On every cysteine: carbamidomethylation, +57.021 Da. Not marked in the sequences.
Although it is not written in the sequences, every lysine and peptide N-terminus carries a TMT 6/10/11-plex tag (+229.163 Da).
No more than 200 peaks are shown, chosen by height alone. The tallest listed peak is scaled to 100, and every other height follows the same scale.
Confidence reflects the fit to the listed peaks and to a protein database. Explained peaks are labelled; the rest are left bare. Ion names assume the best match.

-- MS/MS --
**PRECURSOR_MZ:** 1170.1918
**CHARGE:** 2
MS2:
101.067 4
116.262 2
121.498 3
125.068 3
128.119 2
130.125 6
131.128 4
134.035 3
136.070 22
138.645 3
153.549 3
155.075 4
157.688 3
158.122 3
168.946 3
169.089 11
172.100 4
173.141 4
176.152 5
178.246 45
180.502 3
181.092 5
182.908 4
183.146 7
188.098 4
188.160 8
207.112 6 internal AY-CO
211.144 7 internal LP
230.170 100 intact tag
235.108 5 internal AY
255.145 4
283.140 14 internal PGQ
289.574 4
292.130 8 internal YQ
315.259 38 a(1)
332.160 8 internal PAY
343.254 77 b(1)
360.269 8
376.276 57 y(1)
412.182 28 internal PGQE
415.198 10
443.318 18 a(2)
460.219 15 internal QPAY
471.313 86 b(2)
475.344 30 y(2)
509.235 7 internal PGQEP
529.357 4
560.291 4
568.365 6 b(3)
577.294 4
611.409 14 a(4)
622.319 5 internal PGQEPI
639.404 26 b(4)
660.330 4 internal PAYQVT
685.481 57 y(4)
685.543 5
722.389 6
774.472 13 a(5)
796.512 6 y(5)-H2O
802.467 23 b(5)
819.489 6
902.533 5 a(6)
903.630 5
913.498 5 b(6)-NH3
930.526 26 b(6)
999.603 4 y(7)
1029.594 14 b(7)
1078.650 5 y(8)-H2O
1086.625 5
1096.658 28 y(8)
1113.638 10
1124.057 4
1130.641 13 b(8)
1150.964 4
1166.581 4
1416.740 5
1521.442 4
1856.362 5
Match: LQPAYQVTLPGQEPIVK
Posterior probability: 99%
Modified residues: only the fixed ones | Precursor mass error: +1.0 ppm | Explained intensity: 74% | Bond coverage: 13 of 16 | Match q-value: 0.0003 | Measured neutral mass: 2338.369 Da | Order taken from the database: G11-E13, P14-I15

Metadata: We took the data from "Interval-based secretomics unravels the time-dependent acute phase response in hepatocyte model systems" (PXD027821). Sample from Homo sapiens. Sample conditions: material: secretome (cell culture supernatant). Enzyme used for proteolysis: trypsin. Measurements were performed with Q Exactive as the instrument.